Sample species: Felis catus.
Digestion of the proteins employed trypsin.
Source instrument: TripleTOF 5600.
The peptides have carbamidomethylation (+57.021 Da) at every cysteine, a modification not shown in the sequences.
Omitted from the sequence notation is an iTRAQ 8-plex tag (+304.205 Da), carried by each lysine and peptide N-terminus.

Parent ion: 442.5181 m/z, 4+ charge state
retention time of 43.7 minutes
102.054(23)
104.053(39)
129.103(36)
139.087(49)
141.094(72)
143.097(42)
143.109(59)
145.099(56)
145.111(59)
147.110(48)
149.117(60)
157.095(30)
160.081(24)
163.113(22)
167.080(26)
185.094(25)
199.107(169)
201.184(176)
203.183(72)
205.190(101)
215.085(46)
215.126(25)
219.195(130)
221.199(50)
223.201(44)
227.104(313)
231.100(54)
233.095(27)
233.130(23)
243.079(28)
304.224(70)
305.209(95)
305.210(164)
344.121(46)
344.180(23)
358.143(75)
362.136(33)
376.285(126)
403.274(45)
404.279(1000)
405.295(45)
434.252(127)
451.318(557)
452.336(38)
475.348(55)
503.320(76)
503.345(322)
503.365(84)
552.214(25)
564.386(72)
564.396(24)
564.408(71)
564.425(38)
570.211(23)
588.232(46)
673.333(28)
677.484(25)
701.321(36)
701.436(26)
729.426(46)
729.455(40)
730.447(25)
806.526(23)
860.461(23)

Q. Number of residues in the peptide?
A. The peptide is 10 residues long.

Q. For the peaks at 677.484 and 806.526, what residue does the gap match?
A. Difference 129.042, in line with glutamate (E) (residue mass 129.043).

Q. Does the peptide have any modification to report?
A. No modification to report.

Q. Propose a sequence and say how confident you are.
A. VVPEMTELLK, probability 99%

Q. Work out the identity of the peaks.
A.
| m/z | ion |
|---|---|
| 102.054 | imm(E) |
| 104.053 | imm(M) |
| 199.107 | internal PE-CO |
| 215.085 | internal MT-H2O |
| 227.104 | internal PE |
| 233.095 | internal MT |
| 305.210 | intact tag |
| 344.180 | internal TEL |
| 358.143 | internal PEM |
| 362.136 | internal EMT |
| 376.285 | a1 |
| 404.279 | b1 |
| 451.318 | y1 |
| 475.348 | a2 |
| 503.345 | b2 |
| 564.396 | y2 |
| 588.232 | internal PEMTE |
| 677.484 | y3 |
| 729.455 | b4 |
| 806.526 | y4 |

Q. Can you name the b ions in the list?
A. b1, b2 and b4.

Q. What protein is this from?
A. Electron transfer flavoprotein subunit alpha, mitochondrial (ETFA, A0ABI7Y222), residues 407 to 416.

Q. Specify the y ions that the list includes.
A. y1, y2, y3 and y4.

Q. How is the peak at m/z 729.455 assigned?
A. What appears at m/z 729.455 is b4, namely the first 4 residues (VVPE), charge 1+.